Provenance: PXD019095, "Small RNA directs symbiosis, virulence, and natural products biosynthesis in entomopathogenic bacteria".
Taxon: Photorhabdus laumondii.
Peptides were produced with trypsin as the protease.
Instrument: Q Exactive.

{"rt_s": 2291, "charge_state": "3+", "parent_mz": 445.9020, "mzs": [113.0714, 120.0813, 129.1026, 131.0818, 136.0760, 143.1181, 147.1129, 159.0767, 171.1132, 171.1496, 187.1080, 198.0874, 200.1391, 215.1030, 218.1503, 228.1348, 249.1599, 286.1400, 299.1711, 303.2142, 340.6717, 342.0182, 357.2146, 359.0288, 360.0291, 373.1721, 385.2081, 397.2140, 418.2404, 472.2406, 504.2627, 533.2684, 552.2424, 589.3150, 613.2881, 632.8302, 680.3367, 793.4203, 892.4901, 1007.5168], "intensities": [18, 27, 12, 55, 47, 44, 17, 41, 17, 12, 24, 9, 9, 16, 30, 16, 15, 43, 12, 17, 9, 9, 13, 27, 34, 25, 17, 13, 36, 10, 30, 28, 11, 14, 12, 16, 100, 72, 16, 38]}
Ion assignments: 147.1129 (y1); 303.2142 (y2); 418.2404 (y3); 533.2684 (y4); 680.3367 (y5); 340.6717 (y5^2); 793.4203 (y6); 397.2140 (y6^2); 892.4901 (y7); 1007.5168 (y8); 504.2627 (y8^2); 589.3150 (y10^2); 632.8302 (y11^2); 159.0767 (b2); 129.1026 (y1-H2O); 198.0874 (b3-H2O); 131.0818 (a2); 143.1181 (GI-CO internal); 171.1132 (GI internal); 187.1080 (DV-CO internal); 215.1030 (DV internal); 286.1400 (GID internal); 373.1721 (SGID internal); 385.2081 (GIDV internal); 120.0813 (immonium F)
Top candidate: ASGIDVIFDDRK
Certainty: 0.99
Mods: none | Mass error: +0.9 ppm | Intensity explained: 73% | Cleavages seen: 10 of 11 | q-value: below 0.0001 | Taxon: Photorhabdus laumondii | Measured neutral mass: 1334.684 Da